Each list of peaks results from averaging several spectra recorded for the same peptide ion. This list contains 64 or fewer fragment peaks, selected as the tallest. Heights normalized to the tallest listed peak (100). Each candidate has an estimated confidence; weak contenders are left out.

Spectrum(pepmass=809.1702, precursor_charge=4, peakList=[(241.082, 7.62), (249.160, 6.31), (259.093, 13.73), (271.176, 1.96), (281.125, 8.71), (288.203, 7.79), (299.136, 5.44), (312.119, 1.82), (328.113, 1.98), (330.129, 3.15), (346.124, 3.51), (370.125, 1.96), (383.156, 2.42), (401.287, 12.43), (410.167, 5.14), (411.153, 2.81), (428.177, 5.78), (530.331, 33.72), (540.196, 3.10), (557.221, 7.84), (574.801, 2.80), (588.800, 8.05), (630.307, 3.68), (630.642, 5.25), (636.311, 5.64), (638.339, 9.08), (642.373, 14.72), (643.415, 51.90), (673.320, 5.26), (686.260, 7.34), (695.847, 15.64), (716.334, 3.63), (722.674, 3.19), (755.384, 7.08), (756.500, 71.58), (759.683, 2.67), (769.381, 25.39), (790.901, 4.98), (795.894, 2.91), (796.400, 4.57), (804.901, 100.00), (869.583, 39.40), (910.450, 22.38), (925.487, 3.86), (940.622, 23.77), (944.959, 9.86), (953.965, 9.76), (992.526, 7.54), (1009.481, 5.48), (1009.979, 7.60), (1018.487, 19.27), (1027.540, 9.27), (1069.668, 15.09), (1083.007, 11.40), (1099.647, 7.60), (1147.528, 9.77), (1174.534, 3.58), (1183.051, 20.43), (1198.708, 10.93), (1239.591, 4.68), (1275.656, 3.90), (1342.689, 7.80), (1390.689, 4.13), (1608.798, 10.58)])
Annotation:
mz,ion
288.203,y2
401.287,y3
530.331,y4
643.415,y5
756.500,y6
869.583,y7
940.622,y8
1069.668,y9
1198.708,y10
642.373,b5
925.487,b8
588.800,b11 2+
1275.656,b12
638.339,b12 2+
1390.689,b13
695.847,b13 2+
769.381,b14 2+
1608.798,b15
804.901,b15 2+
910.450,b17 2+
953.965,b18 2+
636.311,b18 3+
1018.487,b19 2+
1083.007,b20 2+
1147.528,b21 2+
1183.051,b22 2+
1239.591,b23 2+
271.176,y2-NH3
795.894,b15-H2O 2+
944.959,b18-H2O 2+
1009.481,b19-H2O 2+
1009.979,b19-NH3 2+
1174.534,b22-NH3 2+
241.082,int EE-H2O
259.093,int EE
281.125,int PNS-H2O
299.136,int PNS
312.119,int EEA-H2O
328.113,int SEE-H2O
330.129,int EEA
346.124,int SEE
428.177,int PNSE
557.221,int PNSEE
686.260,int PNSEEE
796.400,b15-H2O 2+ M+1
Proposed peptide: RWVSLPGEGGHVDFAPNSEEEAIILEILR
Estimated confidence: 0.99
Not ruled out: n/a
Mods: none | Chemical formula: C145H225N39O45 | Calculated mass: 3232.6517 Da | Explained intensity: 88% | Bonds covered: 18 of 28

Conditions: Sample: Escherichia coli. Frag. method: HCD.